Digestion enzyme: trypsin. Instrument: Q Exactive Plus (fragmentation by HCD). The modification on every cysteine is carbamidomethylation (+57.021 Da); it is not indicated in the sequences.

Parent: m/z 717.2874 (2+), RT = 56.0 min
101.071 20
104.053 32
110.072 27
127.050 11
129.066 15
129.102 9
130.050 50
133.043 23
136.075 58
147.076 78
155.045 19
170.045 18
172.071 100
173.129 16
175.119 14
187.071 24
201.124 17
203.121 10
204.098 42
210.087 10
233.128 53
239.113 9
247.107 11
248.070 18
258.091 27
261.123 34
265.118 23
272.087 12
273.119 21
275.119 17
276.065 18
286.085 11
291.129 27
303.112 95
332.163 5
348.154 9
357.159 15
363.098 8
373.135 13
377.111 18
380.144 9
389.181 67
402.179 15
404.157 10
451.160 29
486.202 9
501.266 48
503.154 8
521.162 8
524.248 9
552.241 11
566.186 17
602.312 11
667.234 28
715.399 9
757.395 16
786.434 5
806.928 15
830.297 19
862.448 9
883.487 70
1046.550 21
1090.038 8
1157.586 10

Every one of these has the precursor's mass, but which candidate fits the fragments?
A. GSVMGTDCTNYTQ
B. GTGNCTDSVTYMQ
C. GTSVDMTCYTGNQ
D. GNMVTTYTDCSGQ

D fits best. b and y ions that find a matching peak: 1 for A, 1 for B, 2 for C and 10 for D.

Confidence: secure, 99%
Fragment annotation: 101.071: imm(Q), 104.053: imm(M), 129.066: y1-H2O, 130.050: y1-NH3, 133.043: imm(C(cam)), 136.075: imm(Y), 147.076: y1, 155.045: b2-NH3, 172.071: b2, 173.129: int. VT-CO, 187.071: y2-NH3, 201.124: int. VT, 204.098: y2, 247.107: int. TY-H2O, 248.070: int. CS, 265.118: int. TY, 273.119: y3-H2O, 275.119: a3, 276.065: int. DC, 286.085: b3-NH3, 291.129: y3, 303.112: b3, 332.163: int. MVT, 363.098: int. DCS, 377.111: int. TDC, 380.144: int. YTD, 402.179: b4, 451.160: y4, 486.202: b5-NH3, 566.186: y5, 667.234: y6, 830.297: y7
Probable co-eluting peptide: PYQYPALTPEQK (2+), giving 261.123: b2, 389.181: b3, 501.266: y4, 552.241: b4, 602.312: y5, 715.399: y6, 786.434: y7, 883.487: y8, 1046.550: y9